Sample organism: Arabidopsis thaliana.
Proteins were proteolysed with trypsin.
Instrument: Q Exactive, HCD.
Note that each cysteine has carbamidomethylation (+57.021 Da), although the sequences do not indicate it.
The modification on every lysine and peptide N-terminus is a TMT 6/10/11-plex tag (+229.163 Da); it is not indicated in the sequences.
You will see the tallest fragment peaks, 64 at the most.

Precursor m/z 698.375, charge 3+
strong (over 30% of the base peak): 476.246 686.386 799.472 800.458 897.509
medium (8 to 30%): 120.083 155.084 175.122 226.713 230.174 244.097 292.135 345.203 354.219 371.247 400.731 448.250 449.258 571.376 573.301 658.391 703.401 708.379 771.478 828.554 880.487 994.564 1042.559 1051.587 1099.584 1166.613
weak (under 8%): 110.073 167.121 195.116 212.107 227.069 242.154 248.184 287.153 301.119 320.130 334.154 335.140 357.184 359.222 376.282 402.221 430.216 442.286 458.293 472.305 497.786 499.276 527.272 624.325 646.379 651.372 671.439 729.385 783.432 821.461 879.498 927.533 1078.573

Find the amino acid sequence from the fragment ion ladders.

Precursor neutral mass is 2092.103 Da (m/z 698.375, charge state 3+).

Starting from water plus a proton (19.018), the y series reads from the C-terminus:
y1 175.122: +156.104 = R
y3 371.247: +196.125 = a gap that could be P + V
y4 442.286: +71.039 = A
y6 646.379: +204.093 = a gap that could be F + G
y7 703.401: +57.022 = G
y8 800.458: +97.057 = P
y9 897.509: +97.051 = P
y10 994.564: +97.055 = P
y11 1051.587: +57.023 = G
y12 1166.613: +115.026 = D
From: last y ion; to: whole peptide (MH+); difference: 926.50 = residues not identified by this step

Starting from a proton (1.007), the b series reads from the N-terminus:
b1 345.203: +344.196 = D with the terminal +229.16
b2 476.246: +131.043 = M
b3 573.301: +97.055 = P
b4 686.386: +113.085 = L/I
b5 799.472: +113.086 = L/I
b6 927.533: +128.061 = Q
b7 1042.559: +115.026 = D
b8 1099.584: +57.025 = G

Result: DMPLLQDGPPPG[204.093 Da]A[196.125 Da]R, incomplete where a mass is shown. L stands for leucine or isoleucine, which have the same mass.

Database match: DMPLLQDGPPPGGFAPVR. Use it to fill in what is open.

Gap 204.093 -> GF (204.090)
Gap 196.125 -> PV (196.121)
Total: 2092.098 Da calculated, 2092.103 Da from the precursor.

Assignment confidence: 90%
Fragment assignments: 175.122 [y1], 371.247 [y3], 442.286 [y4], 646.379 [y6], 703.401 [y7], 800.458 [y8], 400.731 [y8++], 897.509 [y9], 449.258 [y9++], 994.564 [y10], 497.786 [y10++], 1051.587 [y11], 1166.613 [y12], 345.203 [b1], 476.246 [b2], 573.301 [b3], 686.386 [b4], 799.472 [b5], 927.533 [b6], 1042.559 [b7], 1099.584 [b8], 354.219 [y3-NH3], 783.432 [y8-NH3], 880.487 [y9-NH3], 448.250 [a2], 658.391 [a4], 771.478 [a5], 155.084 [int(GP)], 167.121 [int(PP-CO)], 195.116 [int(PP)], 212.107 [int(PGG)], 242.154 [int(LQ)], 244.097 [int(QD)], 301.119 [int(QDG)], 357.184 [int(LQD)], 430.216 [int(PGGFA)], 527.272 [int(PPGGFA)], 120.083 [F immonium], 230.174 [cleaved tag]